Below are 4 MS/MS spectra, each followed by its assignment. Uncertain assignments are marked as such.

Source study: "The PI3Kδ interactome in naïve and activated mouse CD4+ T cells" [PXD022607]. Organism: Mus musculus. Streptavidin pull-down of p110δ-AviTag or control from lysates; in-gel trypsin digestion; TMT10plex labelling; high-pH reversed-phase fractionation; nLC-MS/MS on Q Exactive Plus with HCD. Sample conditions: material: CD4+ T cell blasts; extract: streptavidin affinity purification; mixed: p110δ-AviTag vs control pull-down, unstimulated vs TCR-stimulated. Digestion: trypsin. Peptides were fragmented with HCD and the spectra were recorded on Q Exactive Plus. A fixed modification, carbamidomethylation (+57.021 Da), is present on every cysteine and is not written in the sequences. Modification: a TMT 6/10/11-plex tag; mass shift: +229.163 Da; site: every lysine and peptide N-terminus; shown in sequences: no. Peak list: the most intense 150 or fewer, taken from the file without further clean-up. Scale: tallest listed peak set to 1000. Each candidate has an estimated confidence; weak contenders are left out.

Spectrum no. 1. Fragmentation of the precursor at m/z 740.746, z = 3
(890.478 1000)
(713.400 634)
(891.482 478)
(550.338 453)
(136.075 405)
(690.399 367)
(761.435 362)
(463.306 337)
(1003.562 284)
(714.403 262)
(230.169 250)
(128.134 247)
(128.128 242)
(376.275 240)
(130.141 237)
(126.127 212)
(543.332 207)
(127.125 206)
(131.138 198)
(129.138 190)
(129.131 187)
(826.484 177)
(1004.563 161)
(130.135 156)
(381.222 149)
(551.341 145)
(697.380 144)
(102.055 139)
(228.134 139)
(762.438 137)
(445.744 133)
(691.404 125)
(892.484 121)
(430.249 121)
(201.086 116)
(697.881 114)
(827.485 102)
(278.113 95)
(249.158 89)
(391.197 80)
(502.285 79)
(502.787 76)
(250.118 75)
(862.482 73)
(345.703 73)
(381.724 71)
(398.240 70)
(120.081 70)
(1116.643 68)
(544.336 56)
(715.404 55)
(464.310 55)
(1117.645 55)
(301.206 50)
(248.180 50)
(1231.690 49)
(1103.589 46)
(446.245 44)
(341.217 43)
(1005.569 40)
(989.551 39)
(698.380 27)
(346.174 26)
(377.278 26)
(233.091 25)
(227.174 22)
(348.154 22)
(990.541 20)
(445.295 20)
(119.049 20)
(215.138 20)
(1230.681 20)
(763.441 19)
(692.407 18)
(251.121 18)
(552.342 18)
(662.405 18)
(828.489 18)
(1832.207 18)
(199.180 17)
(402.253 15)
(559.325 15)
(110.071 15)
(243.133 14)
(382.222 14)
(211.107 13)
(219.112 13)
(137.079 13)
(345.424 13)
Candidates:
- AEIFAEILNYIYSSK with an M+1 precursor	firm
Fragment assignments:
- 376.28: y1
- 463.31: y2
- 550.34: y3
- 713.40: y4
- 826.48: y5
- 989.55: y6
- 1103.59: y7
- 301.21: b1
- 430.25: b2
- 543.33: b3
- 690.40: b4
- 761.44: b5
- 890.48: b6
- 1003.56: b7
- 1116.64: b8
- 1230.68: b9
- 445.30: y2-18
- 402.25: a2
- 662.41: a4
- 862.48: a6
- 199.18: internal IL-28
- 201.09: internal AE
- 215.14: internal EI-28
- 219.11: internal FA
- 227.17: internal IL
- 228.13: internal LN
- 243.13: internal EI
- 250.12: internal NY-28
- 278.11: internal NY
- 341.22: internal ILN
- 348.15: internal FAE
- 391.20: internal LNY
- 102.06: imm E
- 120.08: imm F
- 136.08: imm Y
- 230.17: intact tag
- 126.13: reporter ion
- 127.13: reporter ion
- 128.13: reporter ion
- 128.13: reporter ion
- 129.13: reporter ion
- 129.14: reporter ion
- 130.14: reporter ion
- 130.14: reporter ion
- 131.14: reporter ion
- 137.08: imm Y+i
- 251.12: internal NY-28+i
- 377.28: y1+i
- 464.31: y2+i
- 544.34: b3+i
- 551.34: y3+i
- 552.34: y3+2i
- 691.40: b4+i
- 692.41: b4+2i
- 714.40: y4+i
- 715.40: y4+2i
- 762.44: b5+i
- 763.44: b5+2i
- 827.49: y5+i
- 828.49: y5+2i
- 891.48: b6+i
- 892.48: b6+2i
- 1004.56: b7+i
- 1005.57: b7+2i
- 1117.65: b8+i
- 1231.69: b9+i

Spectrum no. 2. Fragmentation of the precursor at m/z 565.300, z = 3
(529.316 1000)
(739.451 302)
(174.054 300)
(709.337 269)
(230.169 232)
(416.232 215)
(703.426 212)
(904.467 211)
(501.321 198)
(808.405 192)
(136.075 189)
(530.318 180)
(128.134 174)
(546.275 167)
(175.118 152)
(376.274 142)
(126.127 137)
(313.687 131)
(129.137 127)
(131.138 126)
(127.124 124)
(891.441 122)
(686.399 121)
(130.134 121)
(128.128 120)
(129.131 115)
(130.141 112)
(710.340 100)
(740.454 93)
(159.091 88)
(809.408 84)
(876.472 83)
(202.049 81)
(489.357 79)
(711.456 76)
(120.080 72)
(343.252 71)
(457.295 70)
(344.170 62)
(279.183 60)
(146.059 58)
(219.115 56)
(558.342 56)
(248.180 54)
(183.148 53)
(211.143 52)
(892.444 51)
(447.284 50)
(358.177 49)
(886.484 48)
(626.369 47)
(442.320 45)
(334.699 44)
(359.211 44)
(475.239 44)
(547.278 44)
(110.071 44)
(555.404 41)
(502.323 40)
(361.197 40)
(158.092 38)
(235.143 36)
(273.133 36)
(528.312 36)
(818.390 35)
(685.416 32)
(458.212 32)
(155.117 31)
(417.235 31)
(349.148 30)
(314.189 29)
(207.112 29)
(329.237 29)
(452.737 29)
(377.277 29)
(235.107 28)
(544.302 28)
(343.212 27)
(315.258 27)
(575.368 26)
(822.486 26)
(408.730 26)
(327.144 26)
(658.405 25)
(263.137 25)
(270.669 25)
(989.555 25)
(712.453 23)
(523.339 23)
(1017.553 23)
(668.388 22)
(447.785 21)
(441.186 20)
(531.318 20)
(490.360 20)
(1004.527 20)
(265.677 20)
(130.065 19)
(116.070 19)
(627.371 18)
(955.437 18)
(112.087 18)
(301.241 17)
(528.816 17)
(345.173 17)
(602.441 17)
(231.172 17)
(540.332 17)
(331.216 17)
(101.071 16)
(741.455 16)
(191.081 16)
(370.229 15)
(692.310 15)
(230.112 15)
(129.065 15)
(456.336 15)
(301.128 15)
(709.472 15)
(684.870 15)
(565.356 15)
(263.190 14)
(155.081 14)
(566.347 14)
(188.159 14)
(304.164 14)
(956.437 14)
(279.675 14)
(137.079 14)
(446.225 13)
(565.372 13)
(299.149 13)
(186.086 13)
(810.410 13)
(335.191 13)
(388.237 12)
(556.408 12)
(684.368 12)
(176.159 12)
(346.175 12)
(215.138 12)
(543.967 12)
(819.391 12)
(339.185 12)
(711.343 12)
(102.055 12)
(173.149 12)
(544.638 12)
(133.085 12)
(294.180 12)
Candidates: no peptide assigned

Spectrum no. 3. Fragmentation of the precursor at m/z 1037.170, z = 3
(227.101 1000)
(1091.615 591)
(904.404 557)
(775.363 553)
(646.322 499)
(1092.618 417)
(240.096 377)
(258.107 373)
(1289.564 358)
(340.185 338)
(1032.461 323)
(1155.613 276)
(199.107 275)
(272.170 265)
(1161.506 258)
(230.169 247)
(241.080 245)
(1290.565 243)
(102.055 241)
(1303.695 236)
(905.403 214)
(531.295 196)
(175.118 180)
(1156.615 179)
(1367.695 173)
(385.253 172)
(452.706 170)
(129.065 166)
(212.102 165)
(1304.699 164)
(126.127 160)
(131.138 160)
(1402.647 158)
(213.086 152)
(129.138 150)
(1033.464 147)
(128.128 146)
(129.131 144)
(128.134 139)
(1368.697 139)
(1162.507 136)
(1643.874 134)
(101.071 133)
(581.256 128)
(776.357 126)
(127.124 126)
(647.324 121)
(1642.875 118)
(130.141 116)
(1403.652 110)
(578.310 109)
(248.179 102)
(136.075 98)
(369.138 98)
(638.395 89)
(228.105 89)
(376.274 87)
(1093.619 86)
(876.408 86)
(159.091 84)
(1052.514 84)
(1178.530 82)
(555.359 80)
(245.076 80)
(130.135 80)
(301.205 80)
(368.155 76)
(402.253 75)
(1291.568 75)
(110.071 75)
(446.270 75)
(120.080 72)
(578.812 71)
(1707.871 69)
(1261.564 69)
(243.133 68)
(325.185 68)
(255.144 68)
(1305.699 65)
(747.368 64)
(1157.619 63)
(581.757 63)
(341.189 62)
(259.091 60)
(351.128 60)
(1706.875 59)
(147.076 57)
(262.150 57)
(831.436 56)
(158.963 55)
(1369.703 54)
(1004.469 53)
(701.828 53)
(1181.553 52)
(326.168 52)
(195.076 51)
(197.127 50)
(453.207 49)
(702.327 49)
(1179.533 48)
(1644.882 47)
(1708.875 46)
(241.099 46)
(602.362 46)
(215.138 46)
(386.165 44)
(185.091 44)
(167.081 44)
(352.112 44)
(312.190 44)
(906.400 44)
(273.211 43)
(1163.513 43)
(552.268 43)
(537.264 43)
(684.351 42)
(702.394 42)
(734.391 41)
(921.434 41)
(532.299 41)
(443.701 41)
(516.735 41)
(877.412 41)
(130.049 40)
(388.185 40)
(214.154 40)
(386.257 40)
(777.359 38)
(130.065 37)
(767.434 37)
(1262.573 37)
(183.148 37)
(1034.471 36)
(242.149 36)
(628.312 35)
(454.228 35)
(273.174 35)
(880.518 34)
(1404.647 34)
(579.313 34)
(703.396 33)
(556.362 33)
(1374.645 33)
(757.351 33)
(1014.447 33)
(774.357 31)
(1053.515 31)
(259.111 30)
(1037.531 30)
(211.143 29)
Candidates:
- ATEDEEQEQIPELPDPNLEM(+15.99)GILPR with an M+1 precursor	firm
Fragment assignments:
- 175.12: y1
- 272.17: y2
- 385.25: y3
- 555.36: y5
- 702.39: y6
- 831.44: y7
- 1155.61: y10
- 578.31: y10^2
- 1367.70: y12
- 684.35: y12^2
- 1706.88: y15
- 301.21: b1
- 402.25: b2
- 531.30: b3
- 646.32: b4
- 775.36: b5
- 904.40: b6
- 1032.46: b7
- 1161.51: b8
- 1289.56: b9
- 1402.65: b10
- 255.14: y2-17
- 638.40: y6-64
- 767.43: y7-64
- 880.52: y8-64
- 1091.62: y10-64
- 1303.70: y12-64
- 1642.88: y15-64
- 628.31: b4-18
- 757.35: b5-18
- 1014.45: b7-18
- 273.21: a1
- 747.37: a5
- 876.41: a6
- 1004.47: a7
- 1261.56: a9
- 1374.65: a10
- 325.19: internal PNL
- 326.17: internal LPD
- 340.19: internal IPE
- 368.16: internal QEQ-18
- 386.17: internal QEQ
- 454.23: internal PNLE
- 537.26: internal PDPNL
- 552.27: internal PELPD
- 101.07: imm Q
- 102.06: imm E
- 230.17: intact tag
- 126.13: reporter ion
- 127.12: reporter ion
- 128.13: reporter ion
- 128.13: reporter ion
- 129.13: reporter ion
- 129.14: reporter ion
- 130.14: reporter ion
- 130.14: reporter ion
- 131.14: reporter ion
- 273.17: y2+i
- 341.19: internal IPE+i
- 386.26: y3+i
- 532.30: b3+i
- 556.36: y5+i
- 578.81: y10^2+i
- 579.31: y10^2+2i
- 647.32: b4+i
- 703.40: y6+i
- 877.41: a6+i
- 905.40: b6+i
- 906.40: b6+2i
- 1033.46: b7+i
- 1034.47: b7+2i
- 1092.62: y10-64+i
- 1093.62: y10-64+2i
- 1156.62: y10+i
- 1157.62: y10+2i
- 1162.51: b8+i
- 1163.51: b8+2i
- 1262.57: a9+i
- 1290.57: b9+i
- 1291.57: b9+2i
- 1304.70: y12-64+i
- 1305.70: y12-64+2i
- 1368.70: y12+i
- 1369.70: y12+2i
- 1403.65: b10+i
- 1404.65: b10+2i
- 1643.87: y15-64+i
- 1644.88: y15-64+2i
- 1707.87: y15+i
- 1708.88: y15+2i

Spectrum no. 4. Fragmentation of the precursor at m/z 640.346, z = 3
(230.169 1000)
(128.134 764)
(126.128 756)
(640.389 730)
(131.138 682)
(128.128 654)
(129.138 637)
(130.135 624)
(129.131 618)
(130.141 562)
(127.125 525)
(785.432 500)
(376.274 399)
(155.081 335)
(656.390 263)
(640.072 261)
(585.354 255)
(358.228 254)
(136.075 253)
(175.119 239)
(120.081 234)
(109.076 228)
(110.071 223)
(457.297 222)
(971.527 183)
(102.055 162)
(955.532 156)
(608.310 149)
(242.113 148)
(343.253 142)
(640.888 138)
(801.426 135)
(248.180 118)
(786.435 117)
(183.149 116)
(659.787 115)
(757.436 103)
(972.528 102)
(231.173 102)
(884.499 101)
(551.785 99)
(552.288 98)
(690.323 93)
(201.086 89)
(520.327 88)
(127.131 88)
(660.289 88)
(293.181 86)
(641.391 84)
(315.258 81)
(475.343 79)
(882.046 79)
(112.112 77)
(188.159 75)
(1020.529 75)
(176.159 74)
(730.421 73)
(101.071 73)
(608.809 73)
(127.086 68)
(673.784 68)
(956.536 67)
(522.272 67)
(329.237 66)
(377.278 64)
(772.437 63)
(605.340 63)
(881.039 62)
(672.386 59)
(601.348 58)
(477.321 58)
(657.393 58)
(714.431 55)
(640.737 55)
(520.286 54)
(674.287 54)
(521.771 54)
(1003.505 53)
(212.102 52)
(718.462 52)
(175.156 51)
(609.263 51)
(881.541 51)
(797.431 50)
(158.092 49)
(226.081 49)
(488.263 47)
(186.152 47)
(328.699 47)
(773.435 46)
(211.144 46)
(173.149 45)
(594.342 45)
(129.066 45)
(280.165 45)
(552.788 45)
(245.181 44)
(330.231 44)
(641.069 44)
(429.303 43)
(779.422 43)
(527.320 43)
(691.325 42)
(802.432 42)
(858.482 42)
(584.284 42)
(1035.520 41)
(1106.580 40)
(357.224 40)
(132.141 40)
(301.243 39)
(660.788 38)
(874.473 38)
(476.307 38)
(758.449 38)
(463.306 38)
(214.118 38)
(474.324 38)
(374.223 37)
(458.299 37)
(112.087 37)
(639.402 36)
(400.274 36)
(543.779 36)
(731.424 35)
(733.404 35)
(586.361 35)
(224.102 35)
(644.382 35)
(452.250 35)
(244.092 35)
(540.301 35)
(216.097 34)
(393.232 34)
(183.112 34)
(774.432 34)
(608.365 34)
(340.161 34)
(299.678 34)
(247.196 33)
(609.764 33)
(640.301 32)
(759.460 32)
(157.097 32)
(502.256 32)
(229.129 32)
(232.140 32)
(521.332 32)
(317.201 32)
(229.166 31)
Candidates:
- QVQAEVPGSPIFVM(+31.99)R	good
Fragment assignments:
- 175.12: y1
- 584.28: y4
- 1035.52: y9
- 358.23: b1
- 457.30: b2
- 585.35: b3
- 656.39: b4
- 785.43: b5
- 884.50: b6
- 158.09: y1-17
- 330.23: a1
- 429.30: a2
- 757.44: a5
- 224.10: internal PGS-18
- 242.11: internal PGS
- 452.25: internal PGSPI
- 101.07: imm Q
- 102.06: imm E
- 112.09: imm R-17
- 120.08: imm F
- 230.17: intact tag
- 126.13: reporter ion
- 127.13: reporter ion
- 127.13: reporter ion
- 128.13: reporter ion
- 128.13: reporter ion
- 129.13: reporter ion
- 129.14: reporter ion
- 130.14: reporter ion
- 130.14: reporter ion
- 131.14: reporter ion
- 132.14: reporter ion+i
- 231.17: intact tag+i
- 458.30: b2+i
- 586.36: b3+i
- 657.39: b4+i
- 786.44: b5+i